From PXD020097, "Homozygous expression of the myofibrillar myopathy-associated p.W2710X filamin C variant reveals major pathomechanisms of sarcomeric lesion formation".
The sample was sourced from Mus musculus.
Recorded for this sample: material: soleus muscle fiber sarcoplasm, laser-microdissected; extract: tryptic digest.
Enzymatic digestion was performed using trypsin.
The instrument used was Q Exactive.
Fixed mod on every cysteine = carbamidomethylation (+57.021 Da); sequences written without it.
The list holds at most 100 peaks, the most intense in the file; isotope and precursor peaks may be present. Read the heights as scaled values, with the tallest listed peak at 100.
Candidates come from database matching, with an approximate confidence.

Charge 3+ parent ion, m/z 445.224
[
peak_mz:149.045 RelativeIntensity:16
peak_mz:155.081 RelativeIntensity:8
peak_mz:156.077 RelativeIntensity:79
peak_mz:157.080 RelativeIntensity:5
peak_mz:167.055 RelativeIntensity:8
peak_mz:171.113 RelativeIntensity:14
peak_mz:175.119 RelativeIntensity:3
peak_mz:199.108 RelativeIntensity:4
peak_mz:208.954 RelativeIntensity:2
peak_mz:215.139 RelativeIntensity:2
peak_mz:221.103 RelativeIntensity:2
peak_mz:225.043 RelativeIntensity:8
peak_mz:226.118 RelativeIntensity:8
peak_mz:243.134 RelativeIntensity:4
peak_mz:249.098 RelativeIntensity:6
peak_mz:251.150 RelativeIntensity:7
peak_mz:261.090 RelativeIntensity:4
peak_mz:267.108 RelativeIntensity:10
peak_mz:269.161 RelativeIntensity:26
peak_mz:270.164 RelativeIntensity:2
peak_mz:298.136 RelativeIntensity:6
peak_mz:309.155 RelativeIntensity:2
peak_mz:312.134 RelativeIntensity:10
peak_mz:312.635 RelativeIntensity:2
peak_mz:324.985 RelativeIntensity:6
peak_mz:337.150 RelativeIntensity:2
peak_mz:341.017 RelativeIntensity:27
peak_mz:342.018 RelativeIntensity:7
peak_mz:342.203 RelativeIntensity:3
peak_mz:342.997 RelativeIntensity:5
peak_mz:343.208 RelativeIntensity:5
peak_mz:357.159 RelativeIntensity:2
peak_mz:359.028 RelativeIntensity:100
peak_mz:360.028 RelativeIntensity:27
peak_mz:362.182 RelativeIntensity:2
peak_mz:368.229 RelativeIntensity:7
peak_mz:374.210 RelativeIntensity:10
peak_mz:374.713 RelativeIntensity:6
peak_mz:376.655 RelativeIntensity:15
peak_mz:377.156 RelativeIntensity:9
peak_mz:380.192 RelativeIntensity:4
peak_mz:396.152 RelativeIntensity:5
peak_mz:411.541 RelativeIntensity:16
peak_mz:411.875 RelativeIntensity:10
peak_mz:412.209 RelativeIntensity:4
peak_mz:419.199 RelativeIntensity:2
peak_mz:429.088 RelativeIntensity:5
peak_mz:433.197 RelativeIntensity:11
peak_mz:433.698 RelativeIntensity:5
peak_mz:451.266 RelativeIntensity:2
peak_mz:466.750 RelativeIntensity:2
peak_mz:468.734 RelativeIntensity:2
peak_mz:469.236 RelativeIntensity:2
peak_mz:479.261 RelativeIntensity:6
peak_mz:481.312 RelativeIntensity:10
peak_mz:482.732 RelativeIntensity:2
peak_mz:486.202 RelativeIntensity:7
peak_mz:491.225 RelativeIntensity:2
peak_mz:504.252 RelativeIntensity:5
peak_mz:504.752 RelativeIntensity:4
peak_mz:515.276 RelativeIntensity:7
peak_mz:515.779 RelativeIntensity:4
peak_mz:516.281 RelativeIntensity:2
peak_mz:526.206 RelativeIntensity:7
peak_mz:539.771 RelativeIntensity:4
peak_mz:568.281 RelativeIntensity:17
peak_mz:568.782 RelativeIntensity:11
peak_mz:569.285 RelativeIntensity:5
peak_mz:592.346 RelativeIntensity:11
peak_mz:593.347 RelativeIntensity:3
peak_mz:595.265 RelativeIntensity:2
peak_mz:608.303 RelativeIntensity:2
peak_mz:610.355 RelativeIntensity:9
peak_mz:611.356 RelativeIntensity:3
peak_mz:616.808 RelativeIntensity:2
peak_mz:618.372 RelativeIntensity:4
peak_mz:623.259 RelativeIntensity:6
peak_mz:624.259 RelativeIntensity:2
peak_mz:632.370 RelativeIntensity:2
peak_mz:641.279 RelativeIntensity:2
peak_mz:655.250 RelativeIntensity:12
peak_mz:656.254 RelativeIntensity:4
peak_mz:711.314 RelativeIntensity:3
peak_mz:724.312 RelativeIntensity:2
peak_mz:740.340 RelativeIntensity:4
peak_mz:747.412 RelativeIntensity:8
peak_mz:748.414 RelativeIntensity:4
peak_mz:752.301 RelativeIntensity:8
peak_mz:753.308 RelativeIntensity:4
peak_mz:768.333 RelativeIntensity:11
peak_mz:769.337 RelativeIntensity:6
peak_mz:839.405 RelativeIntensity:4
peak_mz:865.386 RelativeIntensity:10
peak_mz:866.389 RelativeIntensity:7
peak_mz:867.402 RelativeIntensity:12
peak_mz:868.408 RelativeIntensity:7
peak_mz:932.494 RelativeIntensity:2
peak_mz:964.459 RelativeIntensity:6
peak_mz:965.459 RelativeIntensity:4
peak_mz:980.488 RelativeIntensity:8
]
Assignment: TPGAMEHELVLH - 99%
Modifications: none; Chemical formula: C58H92N16O18S; Calculated mass: 1332.6496 Da; Bond coverage: 10 of 11; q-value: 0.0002; Residues the ladder does not order: M5-E6
Assignments: 156.077 y1, 269.161 y2, 568.281 y10^2, 411.541 y11^3, 171.113 a2, 592.346 y5-18, 568.782 y10^2+i, 411.875 y11^3+i, 374.210 y6^2, 481.312 y4, 610.355 y5, 226.118 internal PGA, 747.412 y6, 368.229 y3, 251.150 y2-18, 486.202 internal PGAME, 623.259 internal PGAMEH, 479.261 internal HELV, 374.713 y6^2+i, 504.252 y8^2, 157.080 y1+i, 396.152 internal EHE, 569.285 y10^2+2i, 199.108 b2, 412.209 y11^3+2i, 504.752 y8^2+i, 748.414 y6+i, 539.771 y9^2, 380.192 internal HEL, 611.356 y5+i, 342.203 internal ELV, 593.347 y5-18+i, 270.164 y2+i, 309.155 b4-18, 616.808 y11^2, 362.182 internal HEL-18, 724.312 b7, 624.259 internal PGAMEH+i, 357.159 internal PGAM